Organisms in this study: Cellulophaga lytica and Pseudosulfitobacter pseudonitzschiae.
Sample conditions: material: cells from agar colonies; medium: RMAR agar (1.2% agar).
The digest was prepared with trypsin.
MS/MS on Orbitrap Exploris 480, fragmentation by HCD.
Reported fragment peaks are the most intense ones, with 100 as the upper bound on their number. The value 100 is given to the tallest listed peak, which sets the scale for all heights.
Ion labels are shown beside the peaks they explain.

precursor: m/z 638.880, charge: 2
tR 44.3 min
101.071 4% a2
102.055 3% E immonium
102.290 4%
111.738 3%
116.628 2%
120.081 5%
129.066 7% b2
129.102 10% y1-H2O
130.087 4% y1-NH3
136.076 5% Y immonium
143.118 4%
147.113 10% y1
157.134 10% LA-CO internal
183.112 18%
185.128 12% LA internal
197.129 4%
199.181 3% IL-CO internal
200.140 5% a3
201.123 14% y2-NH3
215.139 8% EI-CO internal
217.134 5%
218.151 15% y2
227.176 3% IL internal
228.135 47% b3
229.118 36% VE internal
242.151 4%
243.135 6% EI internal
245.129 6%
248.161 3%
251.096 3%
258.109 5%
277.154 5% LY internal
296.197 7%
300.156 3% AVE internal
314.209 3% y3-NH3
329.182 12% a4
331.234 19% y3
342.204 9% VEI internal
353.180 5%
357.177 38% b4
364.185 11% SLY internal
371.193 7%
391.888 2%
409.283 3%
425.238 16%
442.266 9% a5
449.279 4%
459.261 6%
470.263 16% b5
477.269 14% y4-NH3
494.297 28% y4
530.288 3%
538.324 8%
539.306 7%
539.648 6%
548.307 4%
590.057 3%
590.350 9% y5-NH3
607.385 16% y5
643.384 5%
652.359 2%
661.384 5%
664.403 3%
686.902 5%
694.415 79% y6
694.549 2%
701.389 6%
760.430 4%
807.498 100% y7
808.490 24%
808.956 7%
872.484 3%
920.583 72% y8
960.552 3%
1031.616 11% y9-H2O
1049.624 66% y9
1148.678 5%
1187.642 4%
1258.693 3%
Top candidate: GAVEILSLYLAK 99%
Mods: none; Formula: C60H101N13O17; Theoretical neutral mass: 1275.7438 Da; Cleavages seen: 10 of 11; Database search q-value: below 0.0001; Source protein: 3-oxoacyl-(Acyl-carrier-protein) reductase (Celly_2355, F0RGW9); Precursor neutral mass: 1275.745 Da